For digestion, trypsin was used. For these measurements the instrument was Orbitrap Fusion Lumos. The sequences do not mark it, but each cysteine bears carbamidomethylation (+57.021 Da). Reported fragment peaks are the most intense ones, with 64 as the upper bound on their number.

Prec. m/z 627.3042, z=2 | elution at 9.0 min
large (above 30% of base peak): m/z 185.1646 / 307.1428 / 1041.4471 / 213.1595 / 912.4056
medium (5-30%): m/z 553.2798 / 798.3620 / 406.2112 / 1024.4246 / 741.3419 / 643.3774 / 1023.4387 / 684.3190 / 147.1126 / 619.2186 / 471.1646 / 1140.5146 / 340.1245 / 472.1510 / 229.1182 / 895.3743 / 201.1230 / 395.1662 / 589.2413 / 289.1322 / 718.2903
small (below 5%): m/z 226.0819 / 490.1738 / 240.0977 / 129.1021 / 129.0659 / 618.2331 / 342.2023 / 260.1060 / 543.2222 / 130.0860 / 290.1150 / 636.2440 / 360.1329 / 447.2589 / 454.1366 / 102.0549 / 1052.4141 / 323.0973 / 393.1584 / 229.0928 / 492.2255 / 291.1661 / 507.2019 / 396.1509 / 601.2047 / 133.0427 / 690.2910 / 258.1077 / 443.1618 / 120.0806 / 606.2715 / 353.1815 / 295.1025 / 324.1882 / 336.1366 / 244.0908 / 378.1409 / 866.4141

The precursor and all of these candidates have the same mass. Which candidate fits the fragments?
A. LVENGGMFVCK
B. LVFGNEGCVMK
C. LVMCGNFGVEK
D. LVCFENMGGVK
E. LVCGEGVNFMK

Final answer: A, LVENGGMFVCK.

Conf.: high, 99%
Identified fragments: y_1 +K 147.1126; y_2 +C 307.1428; y_3 +V 406.2112; y_4 +F 553.2798; y_5 +M 684.3190; y_6 +G 741.3419; y_7 +G 798.3620; y_8 +N 912.4056; y_9 +E 1041.4471; y_10 +V 1140.5146; b_2 +LV 213.1595; b_3 +E 342.2023; y_1-H2O 129.1021; y_1-NH3 130.0860; y_2-H2O 289.1322; y_2-NH3 290.1150; y_8-NH3 895.3743; y_9-H2O 1023.4387; y_9-NH3 1024.4246; b_3-H2O 324.1882; a_2 185.1646; int VE-CO 201.1230; int EN-H2O 226.0819; int NGG 229.0928; int VE 229.1182; int EN 244.0908; int VC 260.1060; int GMF 336.1366; int NGGM 360.1329; int GGMF 393.1584; E immonium 102.0549; F immonium 120.0806; C(cam) immonium 133.0427